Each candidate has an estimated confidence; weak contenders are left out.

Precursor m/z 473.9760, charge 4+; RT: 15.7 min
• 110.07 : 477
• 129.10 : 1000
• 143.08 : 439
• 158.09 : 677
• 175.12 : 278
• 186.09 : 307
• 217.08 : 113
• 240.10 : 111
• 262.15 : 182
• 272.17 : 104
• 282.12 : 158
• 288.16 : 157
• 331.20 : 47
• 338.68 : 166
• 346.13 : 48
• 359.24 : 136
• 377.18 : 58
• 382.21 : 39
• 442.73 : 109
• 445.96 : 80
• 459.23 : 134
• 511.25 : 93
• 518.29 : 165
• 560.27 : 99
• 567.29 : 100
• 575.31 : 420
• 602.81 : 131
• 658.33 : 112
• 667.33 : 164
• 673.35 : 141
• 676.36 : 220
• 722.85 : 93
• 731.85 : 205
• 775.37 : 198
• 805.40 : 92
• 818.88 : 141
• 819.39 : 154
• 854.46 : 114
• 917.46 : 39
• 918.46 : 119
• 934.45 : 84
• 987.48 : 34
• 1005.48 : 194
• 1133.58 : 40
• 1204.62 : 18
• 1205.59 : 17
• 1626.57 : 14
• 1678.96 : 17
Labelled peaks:
y1-H2O 129.10
a2 158.09
internal AA 143.08
y6 575.31
b2 186.09
y7 676.36
y14++ 731.85
y15++ 775.37
y10 1005.48
y7++ 338.68
y5 518.29
y13++ 667.33
y6++ 288.16
y16++ isotope 819.39
y16++ 818.88
y12++ 602.81
internal SE 217.08
y13-H2O++ 658.33
b3-NH3 240.10
y11++ 567.29
y14-H2O++ 722.85
y8 805.40
y9 934.45
internal SEE 346.13
y11 1133.58
y10-H2O 987.48
y12 1204.62
Ranked matches: {"NAASSEEAKAEETGGGKEK": 0.99}
Monoisotopic mass: 1891.8759 Da; Intensity explained: 69%; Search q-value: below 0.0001; Species: Homo sapiens; Neutral mass: 1891.875 Da

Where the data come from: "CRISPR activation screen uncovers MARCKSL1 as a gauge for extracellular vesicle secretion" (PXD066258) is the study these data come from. Sample source (organism): Homo sapiens. The proteins were cleaved with trypsin. Fragmentation used: HCD.